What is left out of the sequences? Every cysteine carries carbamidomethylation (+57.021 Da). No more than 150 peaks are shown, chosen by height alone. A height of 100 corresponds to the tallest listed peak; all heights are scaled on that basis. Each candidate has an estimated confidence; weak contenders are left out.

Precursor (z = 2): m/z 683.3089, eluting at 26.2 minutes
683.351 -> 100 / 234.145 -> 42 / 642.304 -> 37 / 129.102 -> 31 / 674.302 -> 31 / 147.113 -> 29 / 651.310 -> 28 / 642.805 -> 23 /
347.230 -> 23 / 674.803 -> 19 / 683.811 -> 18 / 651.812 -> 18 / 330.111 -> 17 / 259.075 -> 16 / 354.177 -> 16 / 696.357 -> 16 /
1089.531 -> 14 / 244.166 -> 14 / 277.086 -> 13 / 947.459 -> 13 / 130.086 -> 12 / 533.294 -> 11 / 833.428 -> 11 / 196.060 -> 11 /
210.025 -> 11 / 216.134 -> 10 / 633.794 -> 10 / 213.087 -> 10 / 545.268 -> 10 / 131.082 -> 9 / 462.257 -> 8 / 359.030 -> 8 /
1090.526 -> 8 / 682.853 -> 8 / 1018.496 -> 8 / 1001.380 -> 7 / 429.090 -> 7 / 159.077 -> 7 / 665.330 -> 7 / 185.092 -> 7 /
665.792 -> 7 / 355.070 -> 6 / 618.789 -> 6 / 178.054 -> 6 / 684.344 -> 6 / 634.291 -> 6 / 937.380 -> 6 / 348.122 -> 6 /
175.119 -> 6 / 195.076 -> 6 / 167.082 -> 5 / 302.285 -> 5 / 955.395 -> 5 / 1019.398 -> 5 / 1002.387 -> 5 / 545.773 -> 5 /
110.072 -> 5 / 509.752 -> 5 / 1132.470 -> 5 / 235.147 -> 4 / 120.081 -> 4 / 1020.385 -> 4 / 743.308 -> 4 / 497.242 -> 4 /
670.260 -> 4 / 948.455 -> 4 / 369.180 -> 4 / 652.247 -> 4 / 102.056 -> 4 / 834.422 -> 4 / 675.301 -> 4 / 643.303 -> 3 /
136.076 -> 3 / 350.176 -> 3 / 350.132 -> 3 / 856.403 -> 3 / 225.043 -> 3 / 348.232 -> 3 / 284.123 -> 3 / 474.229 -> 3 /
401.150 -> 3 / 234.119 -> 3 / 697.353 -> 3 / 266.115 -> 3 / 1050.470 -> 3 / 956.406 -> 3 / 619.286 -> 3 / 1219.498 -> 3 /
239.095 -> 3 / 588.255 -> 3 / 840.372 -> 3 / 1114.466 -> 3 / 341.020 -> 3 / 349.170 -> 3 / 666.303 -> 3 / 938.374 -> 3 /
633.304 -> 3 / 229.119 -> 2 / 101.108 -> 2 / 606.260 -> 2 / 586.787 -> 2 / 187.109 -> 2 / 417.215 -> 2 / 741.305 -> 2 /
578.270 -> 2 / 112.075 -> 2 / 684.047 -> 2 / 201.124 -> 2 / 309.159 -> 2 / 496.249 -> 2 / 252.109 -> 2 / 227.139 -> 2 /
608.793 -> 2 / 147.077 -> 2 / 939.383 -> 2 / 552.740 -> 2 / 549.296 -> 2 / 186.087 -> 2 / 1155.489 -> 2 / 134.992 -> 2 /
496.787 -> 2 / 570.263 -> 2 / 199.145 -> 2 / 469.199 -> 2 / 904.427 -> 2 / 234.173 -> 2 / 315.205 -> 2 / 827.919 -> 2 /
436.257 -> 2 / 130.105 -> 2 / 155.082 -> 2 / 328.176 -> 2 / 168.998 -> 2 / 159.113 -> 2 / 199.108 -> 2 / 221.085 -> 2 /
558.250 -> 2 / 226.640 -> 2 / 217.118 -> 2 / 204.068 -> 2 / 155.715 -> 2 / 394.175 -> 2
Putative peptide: EM(ox)AANHYADLSK
Estimated probability: 99%
Formula: C57H88N16O21S
Monoisotopic mass: 1364.6031 Da
Intensity explained: 50%
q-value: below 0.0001
From protein: nucleoside-diphosphate kinase (Esi_0101_0041, D7FGR6)
Species: Ectocarpus siliculosus
Precursor neutral mass: 1364.603 Da
Order not fixed by the main ion series: none
Interpreted peaks:
| m/z | ion |
|---|---|
| 101.108 | immonium K |
| 102.056 | a1 |
| 110.072 | immonium H |
| 129.102 | y1-H2O |
| 130.086 | y1-NH3 |
| 130.105 | y1-H2O iso1 |
| 136.076 | immonium Y |
| 147.113 | y1 |
| 186.087 | internal AN |
| 201.124 | internal LS |
| 213.087 | b2-CH4SO |
| 216.134 | y2-H2O |
| 217.118 | y2-NH3 |
| 229.119 | internal DL |
| 234.145 | y2 |
| 235.147 | y2 iso1 |
| 252.109 | internal NH |
| 259.075 | b2-H2O |
| 277.086 | b2 |
| 284.123 | b3-CH4SO |
| 330.111 | b3-H2O |
| 347.230 | y3 |
| 348.122 | b3 |
| 348.232 | y3 iso1 |
| 401.150 | b4-H2O |
| 417.215 | y7++ |
| 462.257 | y4 |
| 474.229 | y8++ |
| 509.752 | y9++ |
| 533.294 | y5 |
| 545.268 | y10++ |
| 545.773 | y10++ iso1 |
| 586.787 | y11-CH4SO++ |
| 606.260 | b6-CH4SO |
| 618.789 | y11++ |
| 619.286 | y11++ iso1 |
| 651.310 | precursor-CH4SO++ |
| 651.812 | precursor-CH4SO++ iso1 |
| 652.247 | b6-H2O |
| 670.260 | b6 |
| 674.302 | precursor-H2O++ |
| 674.803 | precursor-H2O++ iso1 |
| 675.301 | precursor-H2O++ iso2 |
| 696.357 | y6 |
| 947.459 | y8 |
| 948.455 | y8 iso1 |
| 955.395 | b9-CH4SO |
| 956.406 | b9-CH4SO iso1 |
| 1001.380 | b9-H2O |
| 1002.387 | b9-H2O iso1 |
| 1018.496 | y9 |
| 1019.398 | b9 |
| 1089.531 | y10 |
| 1090.526 | y10 iso1 |
| 1114.466 | b10-H2O |
| 1132.470 | b10 |
| 1219.498 | b11 |

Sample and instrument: The sample was sourced from Ectocarpus siliculosus. Experimental condition: strain: Ec32; material: histones from isolated nuclei; extract: acid-extracted histones, SDS-PAGE gel band, protease digest. Cleaved with trypsin. Run on Q Exactive HF-X, fragmented with HCD.